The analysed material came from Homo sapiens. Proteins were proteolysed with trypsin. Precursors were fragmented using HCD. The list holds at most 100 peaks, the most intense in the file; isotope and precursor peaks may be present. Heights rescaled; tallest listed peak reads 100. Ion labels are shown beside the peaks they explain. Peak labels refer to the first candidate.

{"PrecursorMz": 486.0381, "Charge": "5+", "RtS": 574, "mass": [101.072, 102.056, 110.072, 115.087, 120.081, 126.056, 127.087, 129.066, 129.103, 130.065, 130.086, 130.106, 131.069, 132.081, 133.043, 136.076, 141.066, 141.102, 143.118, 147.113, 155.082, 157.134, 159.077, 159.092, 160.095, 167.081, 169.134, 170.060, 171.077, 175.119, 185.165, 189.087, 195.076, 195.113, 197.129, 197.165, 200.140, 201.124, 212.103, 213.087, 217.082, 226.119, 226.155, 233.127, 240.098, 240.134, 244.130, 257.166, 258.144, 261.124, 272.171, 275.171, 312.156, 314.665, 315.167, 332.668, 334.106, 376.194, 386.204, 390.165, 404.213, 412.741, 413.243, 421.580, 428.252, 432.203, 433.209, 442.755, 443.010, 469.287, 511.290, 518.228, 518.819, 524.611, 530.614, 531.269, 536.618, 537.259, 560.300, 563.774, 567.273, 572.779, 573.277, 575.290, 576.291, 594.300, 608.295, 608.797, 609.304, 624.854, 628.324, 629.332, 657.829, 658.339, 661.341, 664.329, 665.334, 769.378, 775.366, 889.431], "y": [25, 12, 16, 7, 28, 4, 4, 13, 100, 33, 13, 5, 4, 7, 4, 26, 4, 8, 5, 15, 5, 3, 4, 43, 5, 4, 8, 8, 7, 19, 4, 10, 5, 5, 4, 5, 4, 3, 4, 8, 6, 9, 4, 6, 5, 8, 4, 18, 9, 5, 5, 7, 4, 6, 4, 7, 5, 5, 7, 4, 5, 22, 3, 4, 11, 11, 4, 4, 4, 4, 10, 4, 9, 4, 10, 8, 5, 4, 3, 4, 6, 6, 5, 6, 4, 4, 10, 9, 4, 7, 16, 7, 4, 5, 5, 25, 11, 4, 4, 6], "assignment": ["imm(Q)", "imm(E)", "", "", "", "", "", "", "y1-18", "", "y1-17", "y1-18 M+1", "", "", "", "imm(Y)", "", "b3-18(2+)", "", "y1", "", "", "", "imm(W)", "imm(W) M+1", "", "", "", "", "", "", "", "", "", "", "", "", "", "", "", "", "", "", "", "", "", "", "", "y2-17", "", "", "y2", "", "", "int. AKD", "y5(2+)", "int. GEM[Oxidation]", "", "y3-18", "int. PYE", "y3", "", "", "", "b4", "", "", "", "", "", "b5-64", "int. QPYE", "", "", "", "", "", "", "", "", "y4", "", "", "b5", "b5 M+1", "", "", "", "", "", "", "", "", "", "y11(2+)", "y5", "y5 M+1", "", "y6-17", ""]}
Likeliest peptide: KLGEM[Oxidation]WSEQSAKDKQPYEQK [strong]
Mods: oxidation on M5 | Chemical formula: C105H164N28O36S | Precursor error: -1.8 ppm | Intensity explained: 43% | Backbone bonds with an ion: 8 of 19 | From protein: High mobility group protein B2 (HMGB2, P26583) | Location: 128-147 | Order not fixed by the main ion series: K1-E4, W6-Q9, S10-Q15